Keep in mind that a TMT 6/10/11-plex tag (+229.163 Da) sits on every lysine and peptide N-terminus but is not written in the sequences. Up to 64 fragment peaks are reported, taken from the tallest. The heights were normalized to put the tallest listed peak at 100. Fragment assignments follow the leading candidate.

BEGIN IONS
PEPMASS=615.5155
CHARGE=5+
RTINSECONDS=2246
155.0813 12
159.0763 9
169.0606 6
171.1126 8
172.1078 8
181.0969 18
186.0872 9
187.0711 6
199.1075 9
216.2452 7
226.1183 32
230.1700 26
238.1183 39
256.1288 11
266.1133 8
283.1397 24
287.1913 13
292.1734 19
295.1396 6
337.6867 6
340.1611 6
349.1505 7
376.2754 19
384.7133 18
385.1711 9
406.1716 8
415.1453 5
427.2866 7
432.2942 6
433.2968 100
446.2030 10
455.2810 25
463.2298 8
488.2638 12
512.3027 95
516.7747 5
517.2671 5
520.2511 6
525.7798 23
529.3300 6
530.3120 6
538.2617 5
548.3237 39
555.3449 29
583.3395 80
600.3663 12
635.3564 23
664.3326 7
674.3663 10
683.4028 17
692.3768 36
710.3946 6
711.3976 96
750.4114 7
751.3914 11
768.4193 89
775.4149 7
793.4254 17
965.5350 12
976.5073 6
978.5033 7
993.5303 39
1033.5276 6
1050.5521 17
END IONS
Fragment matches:
376.2754	y1
433.2968	y2
548.3237	y3
635.3564	y4
692.3768	y5
793.4254	y6
978.5033	y8
287.1913	b1
455.2810	b3
512.3027	b4
583.3395	b5
711.3976	b6
768.4193	b7
993.5303	b9
1050.5521	b10
530.3120	y3-18
674.3663	y5-18
337.6867	y5-18^2
775.4149	y6-18
750.4114	b7-18
751.3914	b7-17
976.5073	b9-17
1033.5276	b10-17
427.2866	a3
555.3449	a5
683.4028	a6
965.5350	a9
155.0813	internal GP
159.0763	internal TG
169.0606	internal GE-18
171.1126	internal GL
181.0969	internal PT-18
186.0872	internal QG
187.0711	internal GE
199.1075	internal PT
226.1183	internal PQ
238.1183	internal GPT-18
256.1288	internal GPT
283.1397	internal QGP
340.1611	internal GPQG
385.1711	internal PTGE
538.2617	internal PQGPTG
230.1700	cleaved tag
Putative peptide: GPAGAQGPQGPTGLSGPTGEM[+15.9949]GQTGSDGK with an M+2 precursor
Probability correct: 0.50
Other candidates: GPAGAQGPQGPTGLSGP[+15.9949]TGEMGQTGSDGK with an M+2 precursor [0.20]; GPAGAQGPQGP[+15.9949]TGLSGPTGEMGQTGSDGK with an M+2 precursor [0.20]
Source protein: Type I collagen (A0A3G1ZIU1)

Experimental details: The sample originates from Haliotis discus hannai. Recorded for this sample: run type: fraction series; material: cerebral ganglion; time of day: 00:00 (group D) and 12:00 (group L) mixed in TMT set. Enzymatic digestion was performed using trypsin. Setup: LTQ FT, HCD.